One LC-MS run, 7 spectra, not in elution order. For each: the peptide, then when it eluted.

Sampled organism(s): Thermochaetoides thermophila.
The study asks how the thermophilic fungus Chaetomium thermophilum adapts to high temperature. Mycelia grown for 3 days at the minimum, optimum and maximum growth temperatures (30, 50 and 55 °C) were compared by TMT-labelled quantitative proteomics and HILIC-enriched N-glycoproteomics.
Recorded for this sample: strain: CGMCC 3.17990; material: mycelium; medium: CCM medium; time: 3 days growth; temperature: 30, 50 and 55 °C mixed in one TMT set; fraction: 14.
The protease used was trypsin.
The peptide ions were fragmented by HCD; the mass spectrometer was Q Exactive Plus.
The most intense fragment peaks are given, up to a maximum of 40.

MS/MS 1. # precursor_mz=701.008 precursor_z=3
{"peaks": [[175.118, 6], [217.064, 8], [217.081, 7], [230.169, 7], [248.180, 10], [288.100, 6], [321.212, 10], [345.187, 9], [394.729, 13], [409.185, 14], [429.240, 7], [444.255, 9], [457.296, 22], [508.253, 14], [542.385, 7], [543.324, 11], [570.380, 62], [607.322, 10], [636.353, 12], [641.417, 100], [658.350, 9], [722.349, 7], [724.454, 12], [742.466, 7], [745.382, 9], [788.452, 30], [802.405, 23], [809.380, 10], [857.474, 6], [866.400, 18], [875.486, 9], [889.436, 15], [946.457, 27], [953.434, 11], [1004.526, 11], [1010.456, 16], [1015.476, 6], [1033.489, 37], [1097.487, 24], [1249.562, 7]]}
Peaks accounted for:
ion	m/z
y1	175.118
y3	409.185
y4	508.253
y5	607.322
y6	722.349
y7	809.380
y8	866.400
y9	953.434
y10	1010.456
y11	1097.487
b3	457.296
b4	570.380
b5	641.417
b6	788.452
b7	875.486
b8	1004.526
y3-CH4SO	345.187
y4-CH4SO	444.255
y5-CH4SO	543.324
y6-CH4SO	658.350
y7-CH4SO	745.382
y8-CH4SO	802.405
y9-CH4SO	889.436
y10-CH4SO	946.457
y11-CH4SO	1033.489
y13-CH4SO	1249.562
b6-CH4SO	724.454
b7-H2O	857.474
a4	542.385
internal SE	217.081
tag ion	230.169
Peptide candidates:
- [TMT6plex]-VGALAM[Oxidation]SESGSGSDVVSM[Oxidation]R, probability 99%
Retention time: 16.5 min

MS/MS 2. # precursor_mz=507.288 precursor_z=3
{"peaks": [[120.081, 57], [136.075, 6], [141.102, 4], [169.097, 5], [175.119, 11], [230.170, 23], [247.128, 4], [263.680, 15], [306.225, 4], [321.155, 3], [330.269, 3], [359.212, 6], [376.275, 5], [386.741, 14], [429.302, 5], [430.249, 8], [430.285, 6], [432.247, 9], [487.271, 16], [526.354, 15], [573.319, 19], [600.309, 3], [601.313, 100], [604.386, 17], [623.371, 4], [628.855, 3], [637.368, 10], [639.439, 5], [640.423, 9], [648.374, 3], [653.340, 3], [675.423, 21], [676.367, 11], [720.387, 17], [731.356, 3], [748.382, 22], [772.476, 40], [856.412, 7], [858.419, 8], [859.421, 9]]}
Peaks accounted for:
ion	m/z
y2	247.128
y3	604.386
y4	675.423
y5	772.476
y5 2+	386.741
b1	359.212
b2	430.249
b3	487.271
b4	601.313
b5	748.382
b8 2+	637.368
b5-NH3	731.356
b8-NH3 2+	628.855
a4	573.319
a5	720.387
internal PA-CO	141.102
internal PA	169.097
internal AK[TMT6plex]	429.302
internal PAK[TMT6plex]	526.354
internal PAK[TMT6plex]L	639.439
imm F	120.081
tag ion	230.170
Peptide candidates:
- [TMT6plex]-EAGNFPAK[TMT6plex]LD, probability 99%
Retention time: 20.3 min

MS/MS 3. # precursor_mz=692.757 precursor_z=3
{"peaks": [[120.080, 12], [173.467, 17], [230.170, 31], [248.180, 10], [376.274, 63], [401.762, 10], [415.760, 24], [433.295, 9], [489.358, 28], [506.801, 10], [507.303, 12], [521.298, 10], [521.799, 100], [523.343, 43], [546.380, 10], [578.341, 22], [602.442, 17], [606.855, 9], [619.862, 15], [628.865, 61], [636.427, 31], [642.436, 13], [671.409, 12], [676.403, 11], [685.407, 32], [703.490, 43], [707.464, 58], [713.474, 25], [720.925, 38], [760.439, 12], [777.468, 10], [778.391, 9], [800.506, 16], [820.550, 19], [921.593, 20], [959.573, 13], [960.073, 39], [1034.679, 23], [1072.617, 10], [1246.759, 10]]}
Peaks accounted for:
ion	m/z
y1	376.274
y2	523.343
y3	636.427
y4	707.464
y5	820.550
y6	921.593
y7	1034.679
y9	1246.759
b3 2+	415.760
b5 2+	521.799
b6 2+	578.341
b7 2+	628.865
b8 2+	685.407
b9 2+	720.925
b10 2+	777.468
b7-H2O 2+	619.862
b8-H2O 2+	676.403
imm F	120.080
tag ion	230.170
Peptide candidates:
- [TMT6plex]-NK[TMT6plex]EPDITIALFK[TMT6plex], probability 99%
Retention time: 28.3 min

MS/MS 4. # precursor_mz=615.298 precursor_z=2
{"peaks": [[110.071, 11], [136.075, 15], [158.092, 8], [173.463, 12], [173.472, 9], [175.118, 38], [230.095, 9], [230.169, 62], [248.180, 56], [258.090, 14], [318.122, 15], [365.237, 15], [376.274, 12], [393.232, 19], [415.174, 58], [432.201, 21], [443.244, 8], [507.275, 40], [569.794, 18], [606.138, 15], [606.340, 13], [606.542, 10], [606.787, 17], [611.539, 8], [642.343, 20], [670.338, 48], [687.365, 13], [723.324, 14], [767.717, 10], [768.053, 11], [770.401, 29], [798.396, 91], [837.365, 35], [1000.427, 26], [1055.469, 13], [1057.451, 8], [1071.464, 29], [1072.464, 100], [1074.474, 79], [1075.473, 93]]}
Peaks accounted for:
ion	m/z
y1	175.118
y3	432.201
y5	723.324
y6	837.365
b1	393.232
b2	507.275
b3	670.338
b4	798.396
b6	1055.469
y1-NH3	158.092
y2-NH3	318.122
y3-NH3	415.174
a1	365.237
a3	642.343
a4	770.401
parent-NH3 2+	606.787
internal PC[Carbamidomethyl]-CO	230.095
internal PC[Carbamidomethyl]	258.090
imm Y	136.075
tag ion	230.169
Peptide candidates:
- [TMT6plex]-YNYQPC[Carbamidomethyl]R, probability 99%
Retention time: 12.2 min

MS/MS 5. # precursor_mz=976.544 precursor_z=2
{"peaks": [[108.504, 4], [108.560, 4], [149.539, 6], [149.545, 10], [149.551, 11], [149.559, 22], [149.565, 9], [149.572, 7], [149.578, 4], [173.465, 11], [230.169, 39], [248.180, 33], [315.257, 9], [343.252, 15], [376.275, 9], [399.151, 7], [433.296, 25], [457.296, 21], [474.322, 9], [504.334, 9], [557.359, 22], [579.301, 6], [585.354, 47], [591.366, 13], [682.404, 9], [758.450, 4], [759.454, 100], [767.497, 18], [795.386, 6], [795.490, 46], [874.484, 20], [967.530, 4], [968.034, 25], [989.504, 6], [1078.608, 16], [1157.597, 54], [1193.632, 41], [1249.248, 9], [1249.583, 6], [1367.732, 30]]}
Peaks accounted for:
ion	m/z
y1	376.275
y2	433.296
y3	504.334
y4	591.366
y6	759.454
y7	874.484
y8	989.504
y10	1157.597
y10 2+	579.301
y12	1367.732
b1	343.252
b2	457.296
b3	585.354
b4	682.404
b5	795.490
b8	1078.608
b9	1193.632
a1	315.257
a3	557.359
a5	767.497
parent-H2O 2+	967.530
parent-NH3 2+	968.034
internal PADD	399.151
tag ion	230.169
Peptide candidates:
- [TMT6plex]-LNQPLPADDPASAGK[TMT6plex], probability 99%
Retention time: 18.7 min

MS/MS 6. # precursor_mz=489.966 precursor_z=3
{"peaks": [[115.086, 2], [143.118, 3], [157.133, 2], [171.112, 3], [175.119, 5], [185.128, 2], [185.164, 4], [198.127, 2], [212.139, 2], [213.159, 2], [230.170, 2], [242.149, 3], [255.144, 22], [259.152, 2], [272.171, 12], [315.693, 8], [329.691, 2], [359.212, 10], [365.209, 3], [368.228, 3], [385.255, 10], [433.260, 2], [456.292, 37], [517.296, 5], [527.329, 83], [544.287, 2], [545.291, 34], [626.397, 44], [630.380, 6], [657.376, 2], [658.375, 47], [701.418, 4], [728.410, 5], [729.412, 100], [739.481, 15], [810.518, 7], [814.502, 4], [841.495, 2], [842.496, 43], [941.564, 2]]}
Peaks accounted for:
ion	m/z
y1	175.119
y2	272.171
y3	385.255
y4	456.292
y5	527.329
y6	626.397
y7	739.481
y8	810.518
b1	359.212
b2	545.291
b3	658.375
b4	729.412
b5	842.496
b6	941.564
y2-NH3	255.144
y3-NH3	368.228
a2	517.296
a3	630.380
a4	701.418
a5	814.502
internal VA-CO	143.118
internal IA-CO	157.133
internal VA	171.112
internal IA	185.128
internal LV-CO	185.164
internal LV	213.159
internal VAA	242.149
tag ion	230.170
Peptide candidates:
- [TMT6plex]-EWIALVAALPR, probability 99%
Retention time: 35.3 min

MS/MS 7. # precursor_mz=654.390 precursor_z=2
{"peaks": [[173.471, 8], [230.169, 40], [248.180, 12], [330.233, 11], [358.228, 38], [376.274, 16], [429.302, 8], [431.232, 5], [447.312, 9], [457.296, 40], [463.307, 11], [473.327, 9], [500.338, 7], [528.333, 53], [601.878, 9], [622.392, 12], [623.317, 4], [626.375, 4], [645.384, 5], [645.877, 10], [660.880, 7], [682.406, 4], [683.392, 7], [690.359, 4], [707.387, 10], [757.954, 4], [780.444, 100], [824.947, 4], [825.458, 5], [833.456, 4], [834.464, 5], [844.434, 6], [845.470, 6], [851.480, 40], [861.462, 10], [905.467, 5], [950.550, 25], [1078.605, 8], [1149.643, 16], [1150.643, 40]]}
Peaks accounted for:
ion	m/z
y1	376.274
y2	463.307
y3	626.375
y4	683.392
y5	780.444
y6	851.480
y7	950.550
b1	358.228
b2	457.296
b3	528.333
b5	682.406
b6	845.470
a1	330.233
a2	429.302
a3	500.338
parent-H2O 2+	645.384
parent-NH3 2+	645.877
tag ion	230.169
Peptide candidates:
- [TMT6plex]-QVAPGYSK[TMT6plex], probability 99%
Retention time: 13.0 min